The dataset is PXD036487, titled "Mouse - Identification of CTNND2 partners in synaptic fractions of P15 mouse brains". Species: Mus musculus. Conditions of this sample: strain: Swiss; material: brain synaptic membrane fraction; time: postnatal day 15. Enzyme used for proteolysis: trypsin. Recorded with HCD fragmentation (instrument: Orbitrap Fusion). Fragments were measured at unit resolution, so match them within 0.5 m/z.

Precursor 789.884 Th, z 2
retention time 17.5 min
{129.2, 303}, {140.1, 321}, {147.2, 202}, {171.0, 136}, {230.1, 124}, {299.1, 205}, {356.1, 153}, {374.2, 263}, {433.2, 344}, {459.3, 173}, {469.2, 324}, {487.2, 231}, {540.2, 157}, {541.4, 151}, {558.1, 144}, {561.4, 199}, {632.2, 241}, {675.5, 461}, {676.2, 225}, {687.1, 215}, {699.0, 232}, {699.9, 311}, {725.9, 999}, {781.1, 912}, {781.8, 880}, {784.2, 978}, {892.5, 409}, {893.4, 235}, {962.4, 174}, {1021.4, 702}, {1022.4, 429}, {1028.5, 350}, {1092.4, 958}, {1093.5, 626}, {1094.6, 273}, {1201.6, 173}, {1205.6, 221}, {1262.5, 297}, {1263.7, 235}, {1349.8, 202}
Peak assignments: [(147.2, "y1 +K"), (433.2, "y4 +TGQ"), (561.4, "y5 +K"), (892.5, "y8 +DSE"), (1021.4, "y9 +E"), (1092.4, "y10 +A"), (1205.6, "y11 +L"), (1262.5, "y12 +G"), (632.2, "y12^2"), (675.5, "y13^2 +S"), (725.9, "y14^2 +T"), (230.1, "b3 +GAT"), (374.2, "b5 +SG"), (487.2, "b6 +L"), (558.1, "b7 +A"), (299.1, "b4-H2O"), (356.1, "b5-H2O"), (469.2, "b6-H2O"), (540.2, "b7-H2O"), (784.2, "b9-H2O"), (459.3, "a6"), (781.1, "p-H2O^2"), (781.8, "p-NH3^2"), (893.4, "y8 isotope"), (1022.4, "y9 isotope"), (1093.5, "y10 isotope"), (1263.7, "y12 isotope")]
Proposed peptide: GATSGLAEDSEKTGQK
P(correct): 0.99
Alternative assignments: none found
Intensity explained: 78%
Backbone bonds with an ion: 10 of 15
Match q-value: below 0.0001
Protein's organism: Mus musculus
Measured neutral mass: 1577.753 Da
Residues the ladder does not order: G1-A2, D9-E11, T13-Q15